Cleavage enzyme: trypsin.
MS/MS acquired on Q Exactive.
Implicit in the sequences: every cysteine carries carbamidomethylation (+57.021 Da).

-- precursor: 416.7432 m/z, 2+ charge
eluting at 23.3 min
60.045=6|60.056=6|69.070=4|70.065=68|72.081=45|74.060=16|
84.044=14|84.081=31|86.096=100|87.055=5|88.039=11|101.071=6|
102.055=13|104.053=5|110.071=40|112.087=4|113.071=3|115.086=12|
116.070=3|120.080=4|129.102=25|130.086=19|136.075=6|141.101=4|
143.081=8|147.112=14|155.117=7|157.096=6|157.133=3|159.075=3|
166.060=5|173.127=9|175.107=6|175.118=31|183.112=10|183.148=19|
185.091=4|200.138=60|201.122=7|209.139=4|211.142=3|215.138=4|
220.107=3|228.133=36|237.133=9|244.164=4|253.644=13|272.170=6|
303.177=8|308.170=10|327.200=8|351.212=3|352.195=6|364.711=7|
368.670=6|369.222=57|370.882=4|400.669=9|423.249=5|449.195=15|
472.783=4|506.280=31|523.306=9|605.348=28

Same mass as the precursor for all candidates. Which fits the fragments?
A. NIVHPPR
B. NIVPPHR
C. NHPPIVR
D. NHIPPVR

Answer: A, NIVHPPR. b and y ions matched to peaks: 9 for A, 7 for B, 1 for C and 1 for D.

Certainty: 0.99
Marked peaks: 86.10 is immonium L/I, 70.07 is immonium P, 200.14 is a2, 369.22 is y3, 72.08 is immonium V, 110.07 is immonium H, 228.13 is b2, 175.12 is y1, 506.28 is y4, 605.35 is y5, 253.64 is y4++, 237.13 is int(VH), 303.18 is y5++, 327.20 is b3, 272.17 is y2, 352.20 is y3-NH3, 87.06 is a1, 112.09 is immonium R-NH3, 209.14 is int(VH-CO), 351.21 is y3-H2O